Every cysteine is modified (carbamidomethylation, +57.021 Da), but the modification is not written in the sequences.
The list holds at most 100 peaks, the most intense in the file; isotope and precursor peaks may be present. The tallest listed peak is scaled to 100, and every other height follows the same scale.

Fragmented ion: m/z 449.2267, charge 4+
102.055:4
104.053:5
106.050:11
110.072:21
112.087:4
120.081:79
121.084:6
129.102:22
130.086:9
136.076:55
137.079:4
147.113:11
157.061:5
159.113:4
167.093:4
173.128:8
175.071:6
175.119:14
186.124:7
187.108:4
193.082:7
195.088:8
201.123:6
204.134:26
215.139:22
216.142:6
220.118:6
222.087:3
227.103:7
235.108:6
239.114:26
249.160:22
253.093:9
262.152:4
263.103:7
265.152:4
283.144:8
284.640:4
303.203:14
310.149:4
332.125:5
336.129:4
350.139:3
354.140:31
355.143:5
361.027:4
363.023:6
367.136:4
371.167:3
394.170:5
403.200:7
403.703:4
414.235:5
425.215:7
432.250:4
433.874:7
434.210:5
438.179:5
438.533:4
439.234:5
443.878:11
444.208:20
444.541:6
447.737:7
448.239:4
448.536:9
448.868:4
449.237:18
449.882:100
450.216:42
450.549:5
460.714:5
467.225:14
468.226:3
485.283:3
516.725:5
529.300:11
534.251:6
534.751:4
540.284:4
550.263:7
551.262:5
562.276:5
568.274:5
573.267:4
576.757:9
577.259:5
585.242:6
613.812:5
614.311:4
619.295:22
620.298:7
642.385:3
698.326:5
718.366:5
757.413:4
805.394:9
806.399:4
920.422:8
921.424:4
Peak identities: 102.055 = Imm-E; 110.072 = Imm-H; 120.081 = Imm-F; 121.084 = Imm-F M+1; 129.102 = y1-H2O; 130.086 = y1-NH3; 147.113 = y1; 186.124 = y2-H2O; 187.108 = y2-NH3; 204.134 = y2; 239.114 = b2; 265.152 = y5²⁺; 284.640 = b5²⁺; 303.203 = y3; 336.129 = b3-H2O; 354.140 = b3; 355.143 = b3 M+1; 367.136 = internal NHD; 414.235 = y4-H2O; 432.250 = y4; 467.225 = b4; 468.226 = b4 M+1; 529.300 = y5; 540.284 = y10²⁺; 550.263 = b5-H2O; 551.262 = b5-H2O M+1; 568.274 = b5; 576.757 = b10²⁺; 577.259 = b10²⁺ M+1; 613.812 = y11²⁺; 614.311 = y11²⁺ M+1; 642.385 = y6; 757.413 = y7
Shortlist:
- THDITFANHDLPEVGK 99%
Calculated monoisotopic mass: 1792.8744 Da
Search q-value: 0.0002
Measured neutral mass: 1792.878 Da
Stretches of unproven order: T1-H2, A7-H9

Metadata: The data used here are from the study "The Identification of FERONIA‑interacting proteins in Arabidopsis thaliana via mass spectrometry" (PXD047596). The sample comes from Arabidopsis thaliana. Protease for the digest: trypsin. Spectra were recorded on Q Exactive HF-X using HCD fragmentation.